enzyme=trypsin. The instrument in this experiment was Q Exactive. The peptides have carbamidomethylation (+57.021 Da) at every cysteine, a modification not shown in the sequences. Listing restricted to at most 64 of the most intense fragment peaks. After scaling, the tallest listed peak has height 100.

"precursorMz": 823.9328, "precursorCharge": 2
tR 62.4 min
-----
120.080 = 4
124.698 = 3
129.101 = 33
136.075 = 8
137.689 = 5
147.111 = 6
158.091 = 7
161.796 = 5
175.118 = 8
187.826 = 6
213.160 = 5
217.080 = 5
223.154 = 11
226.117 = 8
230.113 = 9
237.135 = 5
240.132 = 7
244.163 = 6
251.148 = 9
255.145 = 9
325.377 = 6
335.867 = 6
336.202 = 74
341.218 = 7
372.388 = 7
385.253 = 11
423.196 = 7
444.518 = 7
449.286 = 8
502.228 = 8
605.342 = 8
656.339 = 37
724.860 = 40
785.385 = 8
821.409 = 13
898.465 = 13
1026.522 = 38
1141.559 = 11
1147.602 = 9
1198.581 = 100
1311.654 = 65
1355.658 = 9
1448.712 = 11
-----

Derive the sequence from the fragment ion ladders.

The precursor ion at m/z 823.9328 carries charge 2+, so its neutral mass is 1645.851 Da.

y ions, from the C-terminus, starting at water plus a proton (19.018):
y1 175.118: +156.100 = R
y? 656.339: +481.221 = residues not identified by this step
y? 785.385: +129.046 = E
y? 898.465: +113.080 = L/I
y? 1026.522: +128.057 = Q
y? 1141.559: +115.037 = D
y? 1198.581: +57.022 = G
y? 1311.654: +113.073 = L/I
y? 1448.712: +137.058 = H
What is left from the last y ion to MH+: 198.15 = maybe V + V

The b series goes from the N-terminus, and its starting value is a proton (1.007):
b? 336.202: +335.195 = residues not identified by this step
b? 449.286: +113.084 = L/I
b? 1147.602: +698.316 = residues not identified by this step

Given the precursor mass, the b ion at 1147.602 and the y ion at 656.339 break bonds that are 156.08 apart: a gap (could be G + V, in either order)
Given the precursor mass, the b ion at 1147.602 and the y ion at 175.118 break bonds that are 325.15 apart: residues not identified by this step

Combined: [198.15 Da]HLGDQLE[156.08 Da][325.15 Da]R. These steps give only the mass of each gap. Each L may be isoleucine.

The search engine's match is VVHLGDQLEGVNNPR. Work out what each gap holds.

198.15 = VV (calculated 198.137)
156.08 = GV (calculated 156.090)
325.15 = NNP (calculated 325.139)
Calculated mass 1645.854 Da; observed 1645.851 Da.

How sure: 99%
Explained peaks:
| m/z | ion |
|---|---|
| 1198.581 | y11 |
| 336.202 | b3 |
| 1311.654 | y12 |
| 724.860 | y13 2+ |
| 1026.522 | y9 |
| 656.339 | y6 |
| 898.465 | y8 |
| 1448.712 | y13 |
| 1141.559 | y10 |
| 223.154 | int HL-CO |
| 1147.602 | b11 |
| 251.148 | int HL |
| 255.145 | y2-NH3 |
| 449.286 | b4 |
| 785.385 | y7 |
| 175.118 | y1 |
| 158.091 | y1-NH3 |
| 423.196 | int HLGD |
| 237.135 | int VH |